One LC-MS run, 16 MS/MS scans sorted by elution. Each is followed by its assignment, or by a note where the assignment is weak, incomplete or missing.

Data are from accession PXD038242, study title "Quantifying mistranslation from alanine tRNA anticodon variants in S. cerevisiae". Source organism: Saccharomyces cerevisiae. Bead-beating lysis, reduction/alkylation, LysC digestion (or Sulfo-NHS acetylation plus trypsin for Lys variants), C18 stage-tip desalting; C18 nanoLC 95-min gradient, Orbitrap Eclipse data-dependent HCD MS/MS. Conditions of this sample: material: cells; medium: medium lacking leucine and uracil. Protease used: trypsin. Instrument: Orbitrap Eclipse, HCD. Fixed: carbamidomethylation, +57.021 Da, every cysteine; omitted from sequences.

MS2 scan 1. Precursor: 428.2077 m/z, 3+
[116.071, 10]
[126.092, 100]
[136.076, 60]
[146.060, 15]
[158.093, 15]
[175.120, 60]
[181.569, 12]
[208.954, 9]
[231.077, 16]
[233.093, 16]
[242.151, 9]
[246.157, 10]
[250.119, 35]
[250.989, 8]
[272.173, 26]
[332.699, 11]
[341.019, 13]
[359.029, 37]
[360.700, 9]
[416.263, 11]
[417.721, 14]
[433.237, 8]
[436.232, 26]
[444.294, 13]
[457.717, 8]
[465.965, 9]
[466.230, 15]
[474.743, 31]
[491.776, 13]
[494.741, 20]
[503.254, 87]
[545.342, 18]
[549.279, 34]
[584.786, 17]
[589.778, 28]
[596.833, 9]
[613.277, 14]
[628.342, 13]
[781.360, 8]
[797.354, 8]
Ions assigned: 175.120 [y1] | 436.232 [y4] | 360.700 [y6++] | 417.721 [y7++] | 474.743 [y8++] | 503.254 [y9++] | 584.786 [y10++] | 158.093 [y1-NH3] | 466.230 [y8-NH3++] | 494.741 [y9-NH3++] | 250.119 [a2] | 136.076 [immonium Y]
ID: NYGNNNR[Methyl]GGFR, 0.85

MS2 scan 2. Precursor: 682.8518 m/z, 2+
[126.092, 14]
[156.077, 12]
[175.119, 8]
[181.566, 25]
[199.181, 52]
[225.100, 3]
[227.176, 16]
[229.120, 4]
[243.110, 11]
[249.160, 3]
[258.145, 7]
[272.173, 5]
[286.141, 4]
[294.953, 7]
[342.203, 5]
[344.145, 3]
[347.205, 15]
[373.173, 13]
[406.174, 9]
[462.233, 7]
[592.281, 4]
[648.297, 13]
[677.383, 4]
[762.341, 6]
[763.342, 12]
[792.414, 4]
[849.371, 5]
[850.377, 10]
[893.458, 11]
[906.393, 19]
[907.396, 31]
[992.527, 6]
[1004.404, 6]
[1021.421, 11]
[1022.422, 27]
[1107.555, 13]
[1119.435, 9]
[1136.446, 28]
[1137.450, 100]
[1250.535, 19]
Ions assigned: 677.383 [y6] | 792.414 [y7] | 893.458 [y8] | 992.527 [y9] | 1107.555 [y10] | 258.145 [b2] | 373.173 [b3] | 126.092 [immonium K(ac)-NH3]
ID: SK[Acetyl]DVTDSATTK[Acetyl]K, 0.25 or SK[Acetyl]DVTDSATTKK[Acetyl], 0.10

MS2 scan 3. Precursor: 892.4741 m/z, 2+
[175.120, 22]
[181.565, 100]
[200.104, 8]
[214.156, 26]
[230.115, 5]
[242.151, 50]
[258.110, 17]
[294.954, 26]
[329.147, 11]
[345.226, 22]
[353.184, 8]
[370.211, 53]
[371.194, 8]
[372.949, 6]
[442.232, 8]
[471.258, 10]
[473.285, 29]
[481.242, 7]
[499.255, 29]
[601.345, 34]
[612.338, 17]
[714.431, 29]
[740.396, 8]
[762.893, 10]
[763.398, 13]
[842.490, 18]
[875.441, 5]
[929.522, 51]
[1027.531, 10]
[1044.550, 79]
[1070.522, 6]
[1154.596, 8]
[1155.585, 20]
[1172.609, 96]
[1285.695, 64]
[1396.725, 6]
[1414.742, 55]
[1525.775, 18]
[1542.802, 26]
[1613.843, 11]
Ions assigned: 175.120 [y1] | 345.226 [y2] | 473.285 [y3] | 601.345 [y4] | 714.431 [y5] | 842.490 [y6] | 929.522 [y7] | 1044.550 [y8] | 1172.609 [y9] | 1285.695 [y10] | 1414.742 [y11] | 1542.802 [y12] | 1613.843 [y13] | 242.151 [b2] | 370.211 [b3] | 499.255 [b4] | 612.338 [b5] | 740.396 [b6] | 1070.522 [b9] | 1027.531 [y8-NH3] | 1154.596 [y9-H2O] | 1155.585 [y9-NH3] | 1396.725 [y11-H2O] | 1525.775 [y12-NH3] | 762.893 [y12-H2O++] | 353.184 [b3-NH3] | 481.242 [b4-H2O] | 214.156 [a2] | 471.258 [a4] | 200.104 [internal-AQ] | 230.115 [internal-QE-CO] | 258.110 [internal-QE] | 329.147 [internal-AQE] | 371.194 [internal-QEL] | 442.232 [internal-AQEL] | 763.398 [y12-H2O++ isotope]
ID: K[Acetyl]AQELQDSQLQQK[Acetyl]R, 0.90

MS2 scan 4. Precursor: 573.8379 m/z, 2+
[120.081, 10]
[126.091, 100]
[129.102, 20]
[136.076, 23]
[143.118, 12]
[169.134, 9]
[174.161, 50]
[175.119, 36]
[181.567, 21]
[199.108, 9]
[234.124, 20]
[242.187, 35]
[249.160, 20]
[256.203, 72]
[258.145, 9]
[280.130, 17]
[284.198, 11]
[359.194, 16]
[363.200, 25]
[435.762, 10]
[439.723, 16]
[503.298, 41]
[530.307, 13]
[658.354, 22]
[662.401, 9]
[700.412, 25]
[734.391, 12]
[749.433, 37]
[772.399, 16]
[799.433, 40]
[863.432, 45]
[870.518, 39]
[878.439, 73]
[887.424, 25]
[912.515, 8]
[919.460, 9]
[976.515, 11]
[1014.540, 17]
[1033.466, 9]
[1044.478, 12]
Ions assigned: 175.119 [y1] | 530.307 [y4] | 700.412 [y5] | 870.518 [y6] | 435.762 [y6++] | 249.160 [a2] | 126.091 [immonium K(ac)-NH3] | 136.076 [immonium Y] | 143.118 [immonium K(ac)]
ID: YLK[Acetyl]K[Acetyl]NQLR, 0.90

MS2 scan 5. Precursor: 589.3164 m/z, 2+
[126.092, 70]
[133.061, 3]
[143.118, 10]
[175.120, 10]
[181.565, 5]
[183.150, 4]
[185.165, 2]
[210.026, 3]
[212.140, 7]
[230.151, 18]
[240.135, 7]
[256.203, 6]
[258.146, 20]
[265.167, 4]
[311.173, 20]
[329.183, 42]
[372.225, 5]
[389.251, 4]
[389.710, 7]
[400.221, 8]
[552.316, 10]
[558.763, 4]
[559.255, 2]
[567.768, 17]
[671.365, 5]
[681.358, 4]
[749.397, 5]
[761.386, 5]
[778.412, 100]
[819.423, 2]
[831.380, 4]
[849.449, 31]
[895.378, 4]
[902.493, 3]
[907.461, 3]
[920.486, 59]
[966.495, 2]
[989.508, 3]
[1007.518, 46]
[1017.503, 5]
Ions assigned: 175.120 [y1] | 389.251 [y3] | 552.316 [y4] | 681.358 [y5] | 778.412 [y6] | 389.710 [y6++] | 849.449 [y7] | 920.486 [y8] | 1007.518 [y9] | 258.146 [b2] | 329.183 [b3] | 400.221 [b4] | 372.225 [y3-NH3] | 761.386 [y6-NH3] | 989.508 [y9-H2O] | 240.135 [b2-H2O] | 311.173 [b3-H2O] | 143.118 [a1] | 230.151 [a2] | 126.092 [immonium K(ac)-NH3]
ID: K[Acetyl]SAAPEYTLR, 0.99

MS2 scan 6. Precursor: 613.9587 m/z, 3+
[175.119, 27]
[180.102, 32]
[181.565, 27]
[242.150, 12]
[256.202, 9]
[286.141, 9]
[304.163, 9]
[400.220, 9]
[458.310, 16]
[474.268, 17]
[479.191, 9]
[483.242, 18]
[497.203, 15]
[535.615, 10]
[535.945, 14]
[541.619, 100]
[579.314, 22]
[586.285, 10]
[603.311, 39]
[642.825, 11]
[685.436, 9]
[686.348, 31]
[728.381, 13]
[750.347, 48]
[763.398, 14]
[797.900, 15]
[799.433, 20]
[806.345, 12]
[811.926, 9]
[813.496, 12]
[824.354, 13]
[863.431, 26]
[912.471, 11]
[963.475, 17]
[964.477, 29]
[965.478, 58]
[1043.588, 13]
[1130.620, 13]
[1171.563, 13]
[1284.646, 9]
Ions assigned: 175.119 [y1] | 304.163 [y2] | 474.268 [y3] | 603.311 [y4] | 750.347 [y5] | 863.431 [y6] | 586.285 [y4-NH3] | 686.348 [y5-CH4SO] | 799.433 [y6-CH4SO]
ID: QNSQSFDK[Acetyl]LM[Oxidation]EK[Acetyl]ER, 0.40

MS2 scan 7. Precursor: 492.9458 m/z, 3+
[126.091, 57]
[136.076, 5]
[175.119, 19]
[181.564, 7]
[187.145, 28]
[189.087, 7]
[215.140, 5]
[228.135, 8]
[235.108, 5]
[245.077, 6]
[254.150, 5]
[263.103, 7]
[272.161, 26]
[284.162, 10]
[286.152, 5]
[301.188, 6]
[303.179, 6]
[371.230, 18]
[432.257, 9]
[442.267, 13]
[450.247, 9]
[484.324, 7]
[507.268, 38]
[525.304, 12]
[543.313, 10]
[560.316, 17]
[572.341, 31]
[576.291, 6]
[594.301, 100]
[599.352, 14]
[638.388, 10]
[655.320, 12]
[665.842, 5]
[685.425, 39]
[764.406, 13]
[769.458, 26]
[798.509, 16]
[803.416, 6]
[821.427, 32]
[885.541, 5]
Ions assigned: 175.119 [y1] | 303.179 [y2] | 450.247 [y3] | 507.268 [y4] | 594.301 [y5] | 764.406 [y6] | 821.427 [y7] | 272.161 [b2] | 371.230 [b3] | 442.267 [b4] | 543.313 [b5] | 286.152 [y2-NH3] | 576.291 [y5-H2O] | 803.416 [y7-H2O] | 254.150 [b2-H2O] | 525.304 [b5-H2O] | 638.388 [b6-H2O] | 187.145 [internal-TL-CO] | 215.140 [internal-TL] | 228.135 [internal-GK[Acetyl]] | 126.091 [immonium K(ac)-NH3]
ID: TK[Acetyl]VATLGK[Acetyl]SGFQR, 0.85

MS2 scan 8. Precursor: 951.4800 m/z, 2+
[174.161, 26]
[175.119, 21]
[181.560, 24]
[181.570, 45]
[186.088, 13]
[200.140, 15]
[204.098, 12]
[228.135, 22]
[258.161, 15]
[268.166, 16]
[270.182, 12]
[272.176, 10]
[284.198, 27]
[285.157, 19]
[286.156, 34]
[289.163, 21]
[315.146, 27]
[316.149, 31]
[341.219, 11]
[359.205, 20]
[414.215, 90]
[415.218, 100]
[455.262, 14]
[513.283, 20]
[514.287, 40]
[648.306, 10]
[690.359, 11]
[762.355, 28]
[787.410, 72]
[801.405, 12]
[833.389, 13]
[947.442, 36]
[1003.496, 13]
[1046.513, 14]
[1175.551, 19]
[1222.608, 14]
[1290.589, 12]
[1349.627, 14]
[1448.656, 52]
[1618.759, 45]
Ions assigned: 175.119 [y1] | 359.205 [y3] | 690.359 [y6] | 787.410 [y7] | 947.442 [y8] | 1046.513 [y9] | 1175.551 [y10] | 1290.589 [y11] | 1448.656 [y13] | 1618.759 [y14] | 284.198 [b2]
ID: LK[Acetyl]K[Acetyl]GTDEVCPPSFPSR, 0.90

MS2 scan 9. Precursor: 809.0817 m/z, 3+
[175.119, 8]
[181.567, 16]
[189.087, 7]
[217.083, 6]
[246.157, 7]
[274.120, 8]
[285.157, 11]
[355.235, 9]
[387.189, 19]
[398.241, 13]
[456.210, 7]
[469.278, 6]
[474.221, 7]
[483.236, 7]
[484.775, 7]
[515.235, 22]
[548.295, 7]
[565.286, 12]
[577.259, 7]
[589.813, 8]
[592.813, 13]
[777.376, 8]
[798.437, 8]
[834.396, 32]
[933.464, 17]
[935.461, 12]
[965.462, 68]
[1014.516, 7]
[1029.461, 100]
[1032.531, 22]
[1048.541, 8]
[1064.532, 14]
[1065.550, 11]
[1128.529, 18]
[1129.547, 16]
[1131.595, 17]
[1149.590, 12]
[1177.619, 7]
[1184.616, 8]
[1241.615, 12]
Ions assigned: 175.119 [y1] | 1029.461 [y8] | 515.235 [y8++] | 1128.529 [y9] | 1241.615 [y10] | 217.083 [b2] | 387.189 [b3] | 474.221 [b4] | 1014.516 [b9] | 1184.616 [b10] | 592.813 [b10++] | 965.462 [y8-CH4SO] | 483.236 [y8-CH4SO++] | 1064.532 [y9-CH4SO] | 1177.619 [y10-CH4SO] | 456.210 [b4-H2O] | 189.087 [a2] | 398.241 [internal-LNK[Acetyl]] | 469.278 [internal-ALNK[Acetyl]]
ID: SEK[Acetyl]SLEALNK[Acetyl]LVPAECHLM[Oxidation]R, 0.35

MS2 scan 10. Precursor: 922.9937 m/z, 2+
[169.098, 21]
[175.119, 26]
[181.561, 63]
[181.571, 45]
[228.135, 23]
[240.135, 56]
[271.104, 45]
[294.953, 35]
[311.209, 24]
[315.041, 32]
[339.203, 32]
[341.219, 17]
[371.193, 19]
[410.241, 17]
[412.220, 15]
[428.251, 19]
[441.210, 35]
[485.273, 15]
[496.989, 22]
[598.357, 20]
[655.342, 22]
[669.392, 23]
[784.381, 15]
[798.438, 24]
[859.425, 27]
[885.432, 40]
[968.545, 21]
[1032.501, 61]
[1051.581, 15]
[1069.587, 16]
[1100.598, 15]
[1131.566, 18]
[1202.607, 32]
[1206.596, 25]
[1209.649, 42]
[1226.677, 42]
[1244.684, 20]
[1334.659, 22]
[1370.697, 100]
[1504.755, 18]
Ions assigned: none made
ID: unknown

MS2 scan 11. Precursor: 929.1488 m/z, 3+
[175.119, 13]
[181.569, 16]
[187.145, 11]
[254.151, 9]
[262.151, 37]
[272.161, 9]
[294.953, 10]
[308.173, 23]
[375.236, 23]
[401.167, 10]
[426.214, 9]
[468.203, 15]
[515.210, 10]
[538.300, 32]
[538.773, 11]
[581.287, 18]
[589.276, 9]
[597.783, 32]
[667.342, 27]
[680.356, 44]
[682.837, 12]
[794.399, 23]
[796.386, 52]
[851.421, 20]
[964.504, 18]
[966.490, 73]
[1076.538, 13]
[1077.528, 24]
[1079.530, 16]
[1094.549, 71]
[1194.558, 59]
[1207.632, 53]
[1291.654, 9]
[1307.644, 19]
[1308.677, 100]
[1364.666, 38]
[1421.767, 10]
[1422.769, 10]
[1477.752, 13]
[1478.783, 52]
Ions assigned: 175.119 [y1] | 262.151 [y2] | 375.236 [y3] | 538.300 [y4] | 667.342 [y5] | 796.386 [y6] | 966.490 [y7] | 1094.549 [y8] | 1207.632 [y9] | 1308.677 [y10] | 1421.767 [y11] | 1478.783 [y12] | 308.173 [b2] | 468.203 [b3] | 581.287 [b4] | 680.356 [b5] | 794.399 [b6] | 851.421 [b7] | 426.214 [b7++] | 964.504 [b8] | 1079.530 [b9] | 1194.558 [b10] | 597.783 [b10++] | 1307.644 [b11] | 1364.666 [b12] | 682.837 [b12++] | 1477.752 [b13] | 1076.538 [y8-H2O] | 1077.528 [y8-NH3] | 538.773 [y8-H2O++] | 1291.654 [y10-NH3] | 589.276 [b10-NH3++] | 254.151 [internal-GIT-H2O] | 272.161 [internal-GIT] | 401.167 [internal-GLDD] | 1422.769 [y11 isotope]
ID: K[Acetyl]HCLVNGLDDIGITLQK[Acetyl]EEYISR, 0.85

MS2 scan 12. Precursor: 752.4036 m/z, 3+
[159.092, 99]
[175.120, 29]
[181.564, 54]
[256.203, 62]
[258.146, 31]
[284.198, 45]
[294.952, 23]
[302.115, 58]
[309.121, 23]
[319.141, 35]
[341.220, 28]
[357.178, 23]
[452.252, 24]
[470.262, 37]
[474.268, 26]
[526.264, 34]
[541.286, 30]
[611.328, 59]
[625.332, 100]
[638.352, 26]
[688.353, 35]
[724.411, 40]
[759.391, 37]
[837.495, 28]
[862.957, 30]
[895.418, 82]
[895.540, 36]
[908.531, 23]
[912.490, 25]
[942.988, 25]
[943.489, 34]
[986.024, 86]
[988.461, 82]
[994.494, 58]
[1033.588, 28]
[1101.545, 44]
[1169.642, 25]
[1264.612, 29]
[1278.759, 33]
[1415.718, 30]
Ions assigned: 175.120 [y1] | 474.268 [y3] | 611.328 [y4] | 724.411 [y5] | 837.495 [y6] | 908.531 [y7] | 1169.642 [y9] | 1415.718 [y11] | 942.988 [y15++] | 258.146 [b3] | 943.489 [y15++ isotope]
ID: VASLADK[Acetyl]LDMNFALIHK[Acetyl]ER, 0.85

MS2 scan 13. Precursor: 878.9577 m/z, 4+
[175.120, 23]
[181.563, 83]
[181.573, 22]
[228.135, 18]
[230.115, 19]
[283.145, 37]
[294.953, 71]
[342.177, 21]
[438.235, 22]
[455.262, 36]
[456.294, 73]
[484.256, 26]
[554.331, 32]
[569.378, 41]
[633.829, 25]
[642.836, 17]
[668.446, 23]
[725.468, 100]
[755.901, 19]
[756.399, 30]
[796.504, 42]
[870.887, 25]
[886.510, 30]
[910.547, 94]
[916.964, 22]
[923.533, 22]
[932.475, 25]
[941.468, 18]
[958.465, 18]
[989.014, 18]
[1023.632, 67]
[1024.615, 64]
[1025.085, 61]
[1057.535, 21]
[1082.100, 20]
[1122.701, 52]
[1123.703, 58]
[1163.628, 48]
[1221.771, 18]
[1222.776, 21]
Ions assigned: 175.120 [y1] | 756.399 [y13++] | 916.964 [y16++] | 484.256 [b8++]
ID: TTICHALK[Acetyl]VLAESNVSYAEESSSHNVLLLQR at M+1, 0.35

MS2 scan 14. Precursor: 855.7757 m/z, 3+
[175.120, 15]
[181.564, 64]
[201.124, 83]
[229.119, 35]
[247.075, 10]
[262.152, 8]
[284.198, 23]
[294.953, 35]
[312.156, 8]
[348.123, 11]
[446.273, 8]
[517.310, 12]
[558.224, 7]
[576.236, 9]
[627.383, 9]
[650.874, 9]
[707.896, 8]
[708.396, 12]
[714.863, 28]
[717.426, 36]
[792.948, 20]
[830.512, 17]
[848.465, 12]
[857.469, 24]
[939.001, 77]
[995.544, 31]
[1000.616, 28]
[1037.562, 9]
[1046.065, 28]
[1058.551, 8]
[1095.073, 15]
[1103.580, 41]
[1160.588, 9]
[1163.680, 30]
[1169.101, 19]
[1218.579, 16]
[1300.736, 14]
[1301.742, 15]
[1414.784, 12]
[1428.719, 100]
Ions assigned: 175.120 [y1] | 262.152 [y2] | 446.273 [y4] | 517.310 [y5] | 717.426 [y7] | 830.512 [y8] | 1000.616 [y9] | 1163.680 [y10] | 1300.736 [y11] | 650.874 [y11++] | 1414.784 [y12] | 707.896 [y12++] | 792.948 [y13++] | 857.469 [y14++] | 939.001 [y15++] | 995.544 [y16++] | 1046.065 [y17++] | 1103.580 [y18++] | 1169.101 [y19++] | 229.119 [b2] | 576.236 [b5] | 848.465 [y14-H2O++] | 1037.562 [y17-NH3++] | 1095.073 [y18-NH3++] | 1160.588 [y19-NH3++] | 558.224 [b5-H2O] | 201.124 [a2] | 247.075 [internal-MD] | 284.198 [internal-K[Acetyl]I] | 348.123 [internal-MDT] | 708.396 [y12++ isotope] | 1301.742 [y11 isotope]
ID: DLMDTLYEK[Acetyl]NHYK[Acetyl]ISLAAISR, 0.90

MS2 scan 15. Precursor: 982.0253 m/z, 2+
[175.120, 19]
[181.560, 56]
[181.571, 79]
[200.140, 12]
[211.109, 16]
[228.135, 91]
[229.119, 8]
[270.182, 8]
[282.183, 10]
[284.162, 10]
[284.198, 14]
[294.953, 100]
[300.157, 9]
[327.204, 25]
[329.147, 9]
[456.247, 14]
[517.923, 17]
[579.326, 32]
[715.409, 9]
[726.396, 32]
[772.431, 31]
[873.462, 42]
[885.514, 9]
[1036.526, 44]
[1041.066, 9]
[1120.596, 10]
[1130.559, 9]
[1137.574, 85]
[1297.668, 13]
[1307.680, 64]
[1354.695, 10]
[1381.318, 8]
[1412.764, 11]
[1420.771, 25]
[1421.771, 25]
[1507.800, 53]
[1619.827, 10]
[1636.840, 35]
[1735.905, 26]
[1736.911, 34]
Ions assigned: 175.120 [y1] | 579.326 [y4] | 726.396 [y5] | 873.462 [y6] | 1036.526 [y7] | 1137.574 [y8] | 1307.680 [y9] | 1420.771 [y10] | 1507.800 [y11] | 1636.840 [y12] | 1735.905 [y13] | 228.135 [b2] | 327.204 [b3] | 456.247 [b4] | 1619.827 [y12-NH3] | 211.109 [b2-NH3] | 200.140 [a2] | 229.119 [internal-VE] | 284.198 [internal-LK[Acetyl]] | 1421.771 [y10 isotope] | 1736.911 [y13 isotope]
ID: VQVESLK[Acetyl]TYFFSFK[Acetyl]R, 0.90

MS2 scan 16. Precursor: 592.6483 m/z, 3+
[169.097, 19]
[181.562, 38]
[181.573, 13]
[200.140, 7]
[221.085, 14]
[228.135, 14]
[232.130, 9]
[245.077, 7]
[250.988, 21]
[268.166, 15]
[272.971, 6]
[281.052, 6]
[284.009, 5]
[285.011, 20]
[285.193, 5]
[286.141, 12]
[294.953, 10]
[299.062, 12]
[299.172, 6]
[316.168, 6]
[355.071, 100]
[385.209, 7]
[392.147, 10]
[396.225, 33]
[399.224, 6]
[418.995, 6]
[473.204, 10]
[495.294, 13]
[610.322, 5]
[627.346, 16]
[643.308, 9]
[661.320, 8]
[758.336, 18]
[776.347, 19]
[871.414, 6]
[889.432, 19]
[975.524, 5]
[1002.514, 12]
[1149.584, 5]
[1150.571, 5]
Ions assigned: 232.130 [y2] | 627.346 [y6] | 245.077 [b2] | 392.147 [b3] | 661.320 [b5] | 776.347 [b6] | 889.432 [b7] | 1002.514 [b8] | 1149.584 [b9] | 610.322 [y6-NH3] | 473.204 [b4-H2O] | 643.308 [b5-H2O] | 758.336 [b6-H2O] | 871.414 [b7-H2O] | 268.166 [internal-PAV] | 299.172 [internal-AVQ] | 316.168 [internal-FPA] | 385.209 [internal-VK[Acetyl]D] | 396.225 [internal-PAVQ] | 399.224 [internal-K[Acetyl]DI] | 495.294 [internal-PAVQV]
ID: EDFVK[Acetyl]DILFPAVQVN, 0.99